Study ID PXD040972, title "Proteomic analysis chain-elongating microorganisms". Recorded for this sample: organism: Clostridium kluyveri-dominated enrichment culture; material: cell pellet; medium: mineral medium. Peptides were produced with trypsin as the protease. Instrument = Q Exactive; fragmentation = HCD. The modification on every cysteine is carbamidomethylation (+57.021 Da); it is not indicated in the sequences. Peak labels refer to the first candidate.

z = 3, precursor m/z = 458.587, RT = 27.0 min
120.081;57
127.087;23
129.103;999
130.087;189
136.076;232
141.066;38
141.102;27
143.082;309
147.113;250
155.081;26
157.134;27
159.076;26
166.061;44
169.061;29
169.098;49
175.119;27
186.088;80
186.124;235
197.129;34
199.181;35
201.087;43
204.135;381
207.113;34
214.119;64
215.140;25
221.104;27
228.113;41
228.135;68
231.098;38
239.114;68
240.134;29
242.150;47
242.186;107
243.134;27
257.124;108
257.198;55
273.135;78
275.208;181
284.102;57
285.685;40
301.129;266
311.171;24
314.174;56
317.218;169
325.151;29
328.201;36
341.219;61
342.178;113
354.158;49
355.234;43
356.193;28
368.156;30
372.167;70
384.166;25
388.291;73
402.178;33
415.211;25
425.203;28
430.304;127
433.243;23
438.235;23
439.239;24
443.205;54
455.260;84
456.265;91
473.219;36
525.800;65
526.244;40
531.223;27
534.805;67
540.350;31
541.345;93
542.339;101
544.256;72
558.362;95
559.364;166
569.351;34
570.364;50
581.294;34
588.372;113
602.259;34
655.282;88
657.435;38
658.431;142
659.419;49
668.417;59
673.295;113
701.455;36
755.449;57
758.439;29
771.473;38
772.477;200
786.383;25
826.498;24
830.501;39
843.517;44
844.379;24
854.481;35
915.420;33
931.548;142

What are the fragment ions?
147.113 -> y1, 275.208 -> y2, 388.291 -> y3, 588.372 -> y5, 701.455 -> y6, 830.501 -> y7, 931.548 -> y8, 534.805 -> y9^2+, 143.082 -> b2, 443.205 -> b4, 544.256 -> b5, 673.295 -> b6, 786.383 -> b7, 915.420 -> b8, 129.103 -> y1-H2O, 130.087 -> y1-NH3, 257.198 -> y2-H2O, 570.364 -> y5-H2O, 285.685 -> y5-H2O^2+, 525.800 -> y9-H2O^2+, 526.244 -> b5-H2O, 655.282 -> b6-H2O, 415.211 -> a4, 314.174 -> internal IEA, 368.156 -> internal HTE, 372.167 -> internal AYH, 384.166 -> internal YHT-H2O, 402.178 -> internal YHT, 531.223 -> internal YHTE, 136.076 -> Imm-Y

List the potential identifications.
AAYHTEIEALKK
Match probability: 0.99
Probably mixed in: AANVQLIGK/2 at m/z 457.28, with 204.135 -> y2, 257.124 -> b3, 317.218 -> y3, 356.193 -> b4, 430.304 -> y4, 558.362 -> y5, 657.435 -> y6, 771.473 -> y7